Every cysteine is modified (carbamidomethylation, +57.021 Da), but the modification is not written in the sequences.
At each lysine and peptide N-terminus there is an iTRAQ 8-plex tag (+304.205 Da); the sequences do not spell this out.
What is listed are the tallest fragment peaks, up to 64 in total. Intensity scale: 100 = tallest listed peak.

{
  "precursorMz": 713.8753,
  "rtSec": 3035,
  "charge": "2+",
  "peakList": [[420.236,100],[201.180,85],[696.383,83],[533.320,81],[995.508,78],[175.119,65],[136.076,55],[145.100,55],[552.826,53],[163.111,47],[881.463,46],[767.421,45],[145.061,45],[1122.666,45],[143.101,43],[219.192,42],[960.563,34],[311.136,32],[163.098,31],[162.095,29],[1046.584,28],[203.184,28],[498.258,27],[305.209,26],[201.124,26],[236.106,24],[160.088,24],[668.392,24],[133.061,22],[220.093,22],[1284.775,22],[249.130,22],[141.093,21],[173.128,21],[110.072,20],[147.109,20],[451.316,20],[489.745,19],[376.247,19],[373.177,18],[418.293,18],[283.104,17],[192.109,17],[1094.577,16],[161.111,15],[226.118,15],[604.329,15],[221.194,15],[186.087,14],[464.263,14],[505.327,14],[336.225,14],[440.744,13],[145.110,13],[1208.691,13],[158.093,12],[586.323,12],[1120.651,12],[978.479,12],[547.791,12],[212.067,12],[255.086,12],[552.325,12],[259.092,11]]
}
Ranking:
1. DLYANNVLSGG | 0.99
Formula: C55[13C]7H99N16[15N]O21
Calculated mass: 1425.7407 Da
Precursor mass error: -3.2 ppm
Bonds covered: 9 of 10
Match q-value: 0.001
Termini: one end was not made by the enzyme
Labelled peaks: 133.061: y2 | 220.093: y3 | 420.236: b1 | 533.320: b2 | 696.383: b3 | 767.421: b4 | 881.463: b5 | 995.508: b6 | 1094.577: b7 | 978.479: b6-17 | 505.327: a2 | 668.392: a3 | 136.076: Y immonium | 305.209: whole tag

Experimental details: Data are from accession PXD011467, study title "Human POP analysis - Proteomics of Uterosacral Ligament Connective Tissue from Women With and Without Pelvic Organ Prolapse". Sample from Homo sapiens. Recorded for this sample: material: uterosacral ligament connective tissue. The protein sample was treated with trypsin for digestion. For these measurements the instrument was Q Exactive.